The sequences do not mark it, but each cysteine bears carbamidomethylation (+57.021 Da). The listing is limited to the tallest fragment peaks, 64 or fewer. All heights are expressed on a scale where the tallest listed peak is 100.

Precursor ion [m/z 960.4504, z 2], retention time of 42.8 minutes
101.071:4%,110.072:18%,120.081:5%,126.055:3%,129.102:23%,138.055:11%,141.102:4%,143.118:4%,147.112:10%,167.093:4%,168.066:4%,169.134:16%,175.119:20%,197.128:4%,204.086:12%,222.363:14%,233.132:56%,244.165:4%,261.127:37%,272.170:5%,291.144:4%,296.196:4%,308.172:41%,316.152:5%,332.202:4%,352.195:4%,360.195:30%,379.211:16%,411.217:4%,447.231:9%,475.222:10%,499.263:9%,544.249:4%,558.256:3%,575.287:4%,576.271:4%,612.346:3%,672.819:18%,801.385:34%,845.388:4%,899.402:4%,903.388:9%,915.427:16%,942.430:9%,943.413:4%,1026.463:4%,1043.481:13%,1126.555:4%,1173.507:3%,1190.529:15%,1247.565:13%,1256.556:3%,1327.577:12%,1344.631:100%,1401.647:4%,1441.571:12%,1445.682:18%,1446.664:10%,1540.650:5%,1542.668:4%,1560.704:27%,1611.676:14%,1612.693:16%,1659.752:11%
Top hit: M[Oxidation]IVDTPGFQNPEQGGSAR, near certain, 99%
Modified residues: oxidation on M1 | Molecular formula: C80H126N24O29S | Monoisotopic mass: 1918.8843 Da | Source protein: Unconventional myosin-XVIIIa (MYO18A, Q92614) | Taxon: Homo sapiens | Measured neutral mass: 1918.886 Da
Peak identities: 175.119 = y(1), 447.231 = y(5), 575.287 = y(6), 801.385 = y(8), 915.427 = y(9), 1043.481 = y(10), 1247.565 = y(12), 1344.631 = y(13), 672.819 = y(13)^2+, 1445.682 = y(14), 1560.704 = y(15), 261.127 = b(2), 360.195 = b(3), 475.222 = b(4), 576.271 = b(5), 1026.463 = y(10)-17, 197.128 = b(2)-64, 296.196 = b(3)-64, 558.256 = b(5)-18, 233.132 = a(2), 332.202 = a(3), 316.152 = int. VDT, 544.249 = int. PGFQN, 101.071 = immonium Q, 120.081 = immonium F

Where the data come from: The sample originates from Homo sapiens. Conditions of this sample: material: liver tissue; method: LC-MS/MS, Q Exactive HF. Spectra were acquired by HCD fragmentation.